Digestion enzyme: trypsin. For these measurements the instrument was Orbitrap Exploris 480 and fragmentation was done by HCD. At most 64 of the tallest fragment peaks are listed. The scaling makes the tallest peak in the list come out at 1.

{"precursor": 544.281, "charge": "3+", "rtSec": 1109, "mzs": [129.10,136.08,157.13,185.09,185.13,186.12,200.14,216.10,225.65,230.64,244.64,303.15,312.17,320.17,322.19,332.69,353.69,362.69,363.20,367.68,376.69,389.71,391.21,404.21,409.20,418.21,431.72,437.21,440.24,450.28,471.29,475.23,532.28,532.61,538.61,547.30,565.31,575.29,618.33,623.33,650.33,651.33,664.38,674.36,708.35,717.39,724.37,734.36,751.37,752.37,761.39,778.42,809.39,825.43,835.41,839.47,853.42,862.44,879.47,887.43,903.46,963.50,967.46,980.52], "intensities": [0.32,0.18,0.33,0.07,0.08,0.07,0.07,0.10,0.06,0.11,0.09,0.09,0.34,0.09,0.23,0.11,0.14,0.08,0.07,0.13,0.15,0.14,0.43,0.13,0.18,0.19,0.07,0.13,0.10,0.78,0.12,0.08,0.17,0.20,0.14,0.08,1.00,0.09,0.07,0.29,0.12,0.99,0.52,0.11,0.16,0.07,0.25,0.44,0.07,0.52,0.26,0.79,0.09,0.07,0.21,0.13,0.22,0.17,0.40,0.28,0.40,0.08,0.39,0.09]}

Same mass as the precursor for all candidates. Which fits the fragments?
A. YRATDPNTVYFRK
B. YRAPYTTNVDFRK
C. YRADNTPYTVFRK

B
How many b and y ions match? 4 for A, 18 for B and 4 for C.

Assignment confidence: 99%
Explained peaks: 129.10: y(1)-18, 136.08: Imm-Y, 216.10: internal-TN, 225.65: y(3)^2, 244.64: b(4)^2, 303.15: b(2)-17, 320.17: b(2), 332.69: y(5)^2, 367.68: b(6)-18^2, 376.69: b(6)^2, 389.71: y(6)^2, 391.21: b(3), 418.21: b(7)-18^2, 431.72: y(7)-17^2, 440.24: y(7)^2, 450.28: y(3), 475.23: b(8)-18^2, 538.61: prec-17^3, 547.30: y(4)-18, 565.31: y(4), 623.33: a(5), 651.33: b(5), 664.38: y(5), 734.36: b(6)-18, 752.37: b(6), 761.39: y(6)-17, 778.42: y(6), 825.43: a(7), 835.41: b(7)-18, 853.42: b(7), 862.44: y(7)-17, 879.47: y(7), 967.46: b(8), 980.52: y(8)